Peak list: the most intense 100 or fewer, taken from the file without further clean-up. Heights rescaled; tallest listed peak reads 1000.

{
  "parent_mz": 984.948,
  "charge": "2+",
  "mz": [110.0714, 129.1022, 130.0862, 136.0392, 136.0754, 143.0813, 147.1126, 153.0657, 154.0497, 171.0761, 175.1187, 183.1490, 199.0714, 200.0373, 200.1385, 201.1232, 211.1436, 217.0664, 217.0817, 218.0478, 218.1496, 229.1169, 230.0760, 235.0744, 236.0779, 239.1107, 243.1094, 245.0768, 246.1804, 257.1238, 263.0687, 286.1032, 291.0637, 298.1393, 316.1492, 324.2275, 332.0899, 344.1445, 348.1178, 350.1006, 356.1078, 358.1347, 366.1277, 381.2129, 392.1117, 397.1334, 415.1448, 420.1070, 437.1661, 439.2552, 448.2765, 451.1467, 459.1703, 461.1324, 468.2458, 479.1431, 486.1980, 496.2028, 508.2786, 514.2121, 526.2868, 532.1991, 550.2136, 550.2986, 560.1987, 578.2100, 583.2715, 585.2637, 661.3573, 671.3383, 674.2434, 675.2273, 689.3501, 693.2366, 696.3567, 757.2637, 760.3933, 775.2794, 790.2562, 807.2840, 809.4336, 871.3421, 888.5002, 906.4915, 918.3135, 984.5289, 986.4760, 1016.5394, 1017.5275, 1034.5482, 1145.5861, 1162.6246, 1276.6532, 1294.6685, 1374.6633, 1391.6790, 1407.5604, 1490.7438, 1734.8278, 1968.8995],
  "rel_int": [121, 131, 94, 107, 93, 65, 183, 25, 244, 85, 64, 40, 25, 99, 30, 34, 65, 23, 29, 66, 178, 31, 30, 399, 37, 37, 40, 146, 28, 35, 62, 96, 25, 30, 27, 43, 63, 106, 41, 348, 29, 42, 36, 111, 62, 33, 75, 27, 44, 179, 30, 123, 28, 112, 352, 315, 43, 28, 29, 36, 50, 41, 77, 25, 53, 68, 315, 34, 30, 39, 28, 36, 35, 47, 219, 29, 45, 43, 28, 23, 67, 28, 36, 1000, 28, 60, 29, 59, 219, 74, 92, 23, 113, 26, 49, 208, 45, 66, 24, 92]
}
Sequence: SM[+15.9949]DEVDNQQPLLDSYAK
Assignment confidence: 99%
Modifications: oxidation on M2 | Chemical formula: C82H129N21O33S | Calculated monoisotopic mass: 1967.8782 Da | Backbone bonds with an ion: 15 of 16 | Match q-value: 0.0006 | Source protein: Myotubularin-related protein 9 (LOC118262205, A0A2H1W818) | Organism: Spodoptera frugiperda | Precursor neutral mass: 1967.881 Da
Marked peaks:
129.1022 y1-H2O
130.0862 y1-NH3
136.0754 imm Y
147.1126 y1
171.0761 b2-CH4SO
183.1490 int(PL-CO)
200.1385 y2-H2O
201.1232 y2-NH3
211.1436 int(PL)
217.0664 b2-H2O
217.0817 int(DE-CO)
218.1496 y2
229.1169 int(EV)
230.0760 int(DN)
235.0744 b2
236.0779 b2 M+1
243.1094 int(NQ)
245.0768 int(DE)
257.1238 int(QQ)
263.0687 int(M[+15.9949]D)
286.1032 b3-CH4SO
298.1393 int(LDS-H2O)
316.1492 int(LDS)
324.2275 int(PLL)
332.0899 b3-H2O
344.1445 int(DEV)
348.1178 int(DSY-H2O)
350.1006 b3
358.1347 int(DNQ)
366.1277 int(DSY)
381.2129 y3
392.1117 int(M[+15.9949]DE)
415.1448 b4-CH4SO
437.1661 int(DSYA)
439.2552 int(PLLD)
451.1467 a4
459.1703 int(DEVD)
461.1324 b4-H2O
468.2458 y4
479.1431 b4
514.2121 b5-CH4SO
526.2868 int(PLLDS)
550.2136 a5
560.1987 b5-H2O
578.2100 b5
583.2715 y5
675.2273 b6-H2O
689.3501 int(PLLDSY)
693.2366 b6
696.3567 y6
790.2562 b7-NH3
807.2840 b7
809.4336 y7
871.3421 b8-CH4SO
906.4915 y8
918.3135 b8-NH3
1016.5394 y9-H2O
1017.5275 y9-NH3
1034.5482 y9
1145.5861 y10-NH3
1276.6532 y11
1374.6633 y12-NH3
1391.6790 y12
1490.7438 y13
1734.8278 y15

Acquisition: Organisms in this study: Spodoptera frugiperda and Trichoplusia ni. Sample conditions: strain: Sf21; material: cells; extract: tryptic peptides, high pH reversed-phase prefractionated; method: MaxQuant Andromeda peak list, HCD FTMS. Proteins were cut into peptides with trypsin. Processing: isotope clusters collapsed and converted to charge 1; other peaks left as measured.